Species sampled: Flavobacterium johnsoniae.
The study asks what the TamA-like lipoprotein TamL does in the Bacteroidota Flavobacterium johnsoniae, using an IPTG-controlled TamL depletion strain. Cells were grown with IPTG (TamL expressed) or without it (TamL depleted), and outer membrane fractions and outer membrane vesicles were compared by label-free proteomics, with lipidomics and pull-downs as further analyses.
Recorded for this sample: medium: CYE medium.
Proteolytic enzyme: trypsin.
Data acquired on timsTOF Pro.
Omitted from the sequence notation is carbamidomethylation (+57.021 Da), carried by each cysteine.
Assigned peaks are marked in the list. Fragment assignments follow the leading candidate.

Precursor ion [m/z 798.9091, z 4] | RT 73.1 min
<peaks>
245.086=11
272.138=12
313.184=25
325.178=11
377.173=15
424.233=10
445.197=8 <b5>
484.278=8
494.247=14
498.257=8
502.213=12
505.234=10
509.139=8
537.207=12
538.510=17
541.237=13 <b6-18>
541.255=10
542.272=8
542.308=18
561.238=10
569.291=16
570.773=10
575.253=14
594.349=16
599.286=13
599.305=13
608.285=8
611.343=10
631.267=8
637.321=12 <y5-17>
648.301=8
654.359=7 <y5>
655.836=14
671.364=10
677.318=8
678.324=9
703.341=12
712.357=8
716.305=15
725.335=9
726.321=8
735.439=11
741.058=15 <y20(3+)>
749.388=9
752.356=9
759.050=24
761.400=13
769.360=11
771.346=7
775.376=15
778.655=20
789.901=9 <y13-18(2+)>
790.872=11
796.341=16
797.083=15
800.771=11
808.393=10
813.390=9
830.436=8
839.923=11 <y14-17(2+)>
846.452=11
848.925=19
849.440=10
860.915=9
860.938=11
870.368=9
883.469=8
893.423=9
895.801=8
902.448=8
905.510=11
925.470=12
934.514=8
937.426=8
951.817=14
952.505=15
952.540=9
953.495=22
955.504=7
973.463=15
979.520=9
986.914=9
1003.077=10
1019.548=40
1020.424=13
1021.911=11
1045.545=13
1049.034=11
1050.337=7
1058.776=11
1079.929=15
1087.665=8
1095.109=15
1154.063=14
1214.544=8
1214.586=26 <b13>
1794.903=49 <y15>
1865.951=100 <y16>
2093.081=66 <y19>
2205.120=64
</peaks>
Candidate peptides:
  TAGNTNTQLAQGGIAVVTNHLQDSFEQHIK	tentative, 60%
  something else	tentative, 40%